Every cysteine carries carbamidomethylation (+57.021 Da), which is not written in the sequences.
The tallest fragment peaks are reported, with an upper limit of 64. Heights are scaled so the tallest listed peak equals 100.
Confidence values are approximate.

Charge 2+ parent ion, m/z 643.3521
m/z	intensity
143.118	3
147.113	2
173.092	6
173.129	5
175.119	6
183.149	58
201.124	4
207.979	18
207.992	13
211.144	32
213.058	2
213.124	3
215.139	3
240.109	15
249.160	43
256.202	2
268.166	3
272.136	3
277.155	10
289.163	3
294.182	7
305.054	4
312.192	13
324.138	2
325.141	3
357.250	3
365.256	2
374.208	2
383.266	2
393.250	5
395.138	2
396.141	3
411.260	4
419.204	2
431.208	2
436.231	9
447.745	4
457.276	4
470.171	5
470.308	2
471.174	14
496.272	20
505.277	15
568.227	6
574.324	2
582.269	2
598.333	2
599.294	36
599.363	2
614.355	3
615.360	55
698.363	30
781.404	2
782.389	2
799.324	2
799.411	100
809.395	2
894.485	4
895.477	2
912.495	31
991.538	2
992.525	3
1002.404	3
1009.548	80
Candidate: LYPLTVYFNR
Confidence in the match: confident, 99%
Modified residues: none
Formula: C63H92N14O15
Precursor mass error: +2.3 ppm
Bonds covered: 8 of 9
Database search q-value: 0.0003
Species: Mus musculus
Labelled peaks:
143.118	3	n/a
147.113	2	n/a
173.092	6	n/a
173.129	5	internal TV-CO
175.119	6	y1
183.149	58	internal PL-CO
201.124	4	internal TV
207.979	18	n/a
207.992	13	n/a
211.144	32	internal PL
213.058	2	n/a
213.124	3	n/a
215.139	3	internal LT
240.109	15	n/a
249.160	43	a2
256.202	2	n/a
268.166	3	n/a
272.136	3	y2-NH3
277.155	10	b2
289.163	3	y2
294.182	7	internal PLT-H2O
305.054	4	n/a
312.192	13	internal PLT
324.138	2	n/a
325.141	3	n/a
357.250	3	n/a
365.256	2	n/a
374.208	2	b3
383.266	2	n/a
393.250	5	n/a
395.138	2	n/a
396.141	3	n/a
411.260	4	internal PLTV
419.204	2	y3-NH3
431.208	2	n/a
436.231	9	y3
447.745	4	y7-H2O^2+
457.276	4	n/a
470.171	5	n/a
470.308	2	n/a
471.174	14	n/a
496.272	20	y8-H2O^2+
505.277	15	y8^2+
568.227	6	n/a
574.324	2	internal PLTVY
582.269	2	y4-NH3
598.333	2	n/a
599.294	36	y4
599.363	2	n/a
614.355	3	n/a
615.360	55	n/a
698.363	30	y5
781.404	2	y6-H2O
782.389	2	y6-NH3
799.324	2	n/a
799.411	100	y6
809.395	2	n/a
894.485	4	y7-H2O
895.477	2	y7-NH3
912.495	31	y7
991.538	2	y8-H2O
992.525	3	y8-NH3
1002.404	3	n/a
1009.548	80	y8

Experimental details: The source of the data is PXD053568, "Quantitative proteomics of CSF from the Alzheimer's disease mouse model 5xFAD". The sample was prepared from Mus musculus. Sample details: material: cerebrospinal fluid. The proteins underwent trypsin digestion. Run on Q Exactive HF, fragmented with HCD.